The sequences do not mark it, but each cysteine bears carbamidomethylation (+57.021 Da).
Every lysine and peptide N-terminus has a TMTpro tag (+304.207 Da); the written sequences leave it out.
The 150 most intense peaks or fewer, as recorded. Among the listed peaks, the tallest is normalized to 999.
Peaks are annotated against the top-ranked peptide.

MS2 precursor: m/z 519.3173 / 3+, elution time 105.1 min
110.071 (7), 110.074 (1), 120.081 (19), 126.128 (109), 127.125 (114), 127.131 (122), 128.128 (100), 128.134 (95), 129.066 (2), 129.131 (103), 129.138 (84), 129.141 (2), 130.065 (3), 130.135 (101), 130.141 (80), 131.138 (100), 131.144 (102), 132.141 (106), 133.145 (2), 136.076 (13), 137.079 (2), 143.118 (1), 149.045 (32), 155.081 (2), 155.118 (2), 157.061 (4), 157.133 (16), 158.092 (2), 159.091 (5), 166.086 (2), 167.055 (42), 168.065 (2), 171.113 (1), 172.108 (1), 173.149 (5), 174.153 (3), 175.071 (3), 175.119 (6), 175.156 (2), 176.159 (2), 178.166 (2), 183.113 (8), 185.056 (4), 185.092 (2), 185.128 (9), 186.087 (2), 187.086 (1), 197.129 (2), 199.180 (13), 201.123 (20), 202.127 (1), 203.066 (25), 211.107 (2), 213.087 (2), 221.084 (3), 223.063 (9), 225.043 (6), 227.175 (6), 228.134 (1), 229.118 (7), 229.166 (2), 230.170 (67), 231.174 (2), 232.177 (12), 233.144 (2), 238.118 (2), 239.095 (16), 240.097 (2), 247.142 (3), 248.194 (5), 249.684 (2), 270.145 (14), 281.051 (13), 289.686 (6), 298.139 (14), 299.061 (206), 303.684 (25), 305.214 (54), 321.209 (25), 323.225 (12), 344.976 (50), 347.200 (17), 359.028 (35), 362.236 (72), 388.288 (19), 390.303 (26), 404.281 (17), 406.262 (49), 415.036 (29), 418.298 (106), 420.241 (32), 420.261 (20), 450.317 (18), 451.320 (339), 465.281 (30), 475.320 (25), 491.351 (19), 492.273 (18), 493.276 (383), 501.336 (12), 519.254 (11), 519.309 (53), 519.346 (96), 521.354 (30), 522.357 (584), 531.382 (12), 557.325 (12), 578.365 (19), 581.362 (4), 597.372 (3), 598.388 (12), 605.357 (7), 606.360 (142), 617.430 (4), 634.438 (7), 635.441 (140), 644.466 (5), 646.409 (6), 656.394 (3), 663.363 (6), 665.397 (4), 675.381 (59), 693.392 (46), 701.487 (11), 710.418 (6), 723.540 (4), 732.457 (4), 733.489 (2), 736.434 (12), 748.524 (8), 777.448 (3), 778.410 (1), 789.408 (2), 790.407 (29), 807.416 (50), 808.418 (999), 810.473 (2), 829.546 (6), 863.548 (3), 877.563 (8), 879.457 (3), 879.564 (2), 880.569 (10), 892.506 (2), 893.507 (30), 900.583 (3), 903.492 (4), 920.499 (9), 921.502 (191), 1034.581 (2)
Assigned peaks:
451.320	y1
522.357	y2
635.441	y3
748.524	y4
863.548	y5
362.236	b1
493.276	b2
606.360	b3
693.392	b4
808.418	b5
921.502	b6
1034.581	b7
617.430	y3-H2O
675.381	b4-H2O
790.407	b5-H2O
903.492	b6-H2O
465.281	a2
578.365	a3
665.397	a4
893.507	a6
157.133	int LA-CO
175.071	int SD-CO
183.113	int IS-H2O
185.056	int SD-H2O
185.128	int LA
199.180	int LL-CO
201.123	int IS
203.066	int SD
227.175	int LL
229.118	int DL
305.214	tag ion
126.128	tag reporter
127.125	tag reporter
127.131	tag reporter
128.128	tag reporter
128.134	tag reporter
129.131	tag reporter
129.138	tag reporter
129.141	tag reporter
130.135	tag reporter
130.141	tag reporter
131.138	tag reporter
131.144	tag reporter
132.141	tag reporter
133.145	tag reporter
202.127	int IS iso1
First choice: GMISDLLAK (0.99)
Precursor mass error: +0.0 ppm; Backbone bonds with an ion: 8 of 8; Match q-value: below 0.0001; Protein match: Plasminogen activator inhibitor 1 (Serpine1, G5E899); Organism: Mus musculus; Stretches of unproven order: none

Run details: Source organism: Mus musculus. Sample details: material: chondrocytes; extract: total protein (unenriched); fraction: 06. The proteins underwent trypsin digestion. The experiment used Orbitrap Fusion Lumos as its mass spectrometer.